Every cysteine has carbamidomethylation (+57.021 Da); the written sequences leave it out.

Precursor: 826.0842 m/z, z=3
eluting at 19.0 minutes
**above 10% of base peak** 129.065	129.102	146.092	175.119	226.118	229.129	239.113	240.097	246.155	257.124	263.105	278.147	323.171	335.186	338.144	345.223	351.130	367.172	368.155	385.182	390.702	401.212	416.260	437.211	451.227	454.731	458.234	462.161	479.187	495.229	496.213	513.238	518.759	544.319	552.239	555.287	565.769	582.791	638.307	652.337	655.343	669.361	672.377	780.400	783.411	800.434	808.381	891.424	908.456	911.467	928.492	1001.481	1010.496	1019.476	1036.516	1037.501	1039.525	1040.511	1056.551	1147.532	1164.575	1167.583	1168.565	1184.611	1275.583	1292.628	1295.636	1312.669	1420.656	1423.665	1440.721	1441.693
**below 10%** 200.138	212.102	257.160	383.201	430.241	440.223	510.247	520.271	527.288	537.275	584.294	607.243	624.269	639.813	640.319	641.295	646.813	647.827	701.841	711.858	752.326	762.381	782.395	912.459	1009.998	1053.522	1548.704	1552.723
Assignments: 175.12 = y1 +R | 246.16 = y2 +A | 345.22 = y3 +V | 416.26 = y4 +A | 544.32 = y5 +Q | 672.38 = y6 +Q | 800.43 = y7 +Q | 928.49 = y8 +Q | 1056.55 = y9 +Q | 1184.61 = y10 +Q | 1312.67 = y11 +Q | 1440.72 = y12 +Q | 1010.00 = y17++ | 200.14 = b2 +KA | 257.16 = b3 +G | 401.21 = b5 +GS | 458.23 = b6 +G | 555.29 = b7 +P | 278.15 = b7++ | 652.34 = b8 +P | 780.40 = b9 +Q | 390.70 = b9++ | 908.46 = b10 +Q | 454.73 = b10++ | 1036.52 = b11 +Q | 518.76 = b11++ | 1164.58 = b12 +Q | 582.79 = b12++ | 1292.63 = b13 +Q | 646.81 = b13++ | 229.13 = y2-NH3 | 527.29 = y5-NH3 | 783.41 = y7-NH3 | 911.47 = y8-NH3 | 1039.53 = y9-NH3 | 520.27 = y9-NH3++ | 1167.58 = y10-NH3 | 584.29 = y10-NH3++ | 1295.64 = y11-NH3 | 383.20 = b5-H2O | 440.22 = b6-H2O | 537.28 = b7-H2O | 762.38 = b9-H2O | 891.42 = b10-NH3 | 510.25 = b11-NH3++ | 638.31 = b13-NH3++ | 701.84 = b14-H2O++ | 430.24 = a6 | 129.07 = int. AG | 226.12 = int. PQ | 257.12 = int. QQ | 323.17 = int. PPQ | 385.18 = int. QQQ | 451.23 = int. PPQQ | 513.24 = int. QQQQ | 1010.50 = y17++ M+1
Possible peptides: {"KAGGSGPPQQQQQQQQQQQAVAR": 0.99}
Chemical formula: C100H166N38O36
Calculated monoisotopic mass: 2475.2327 Da
Mass error: -0.8 ppm
Share of listed intensity explained: 71%
Bond coverage: 20 of 22
Measured neutral mass: 2475.231 Da
Order not shown by the fragments: K1-A2, G4-S5

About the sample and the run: Organism(s): Homo sapiens. Sample details: clinical group: histologically normal; time: adult; material: B cells; extract: basic reversed-phase peptide fractionation; method: basic reversed-phase fractionation, LTQ Orbitrap Elite; fraction: 10. Acquired with HCD fragmentation.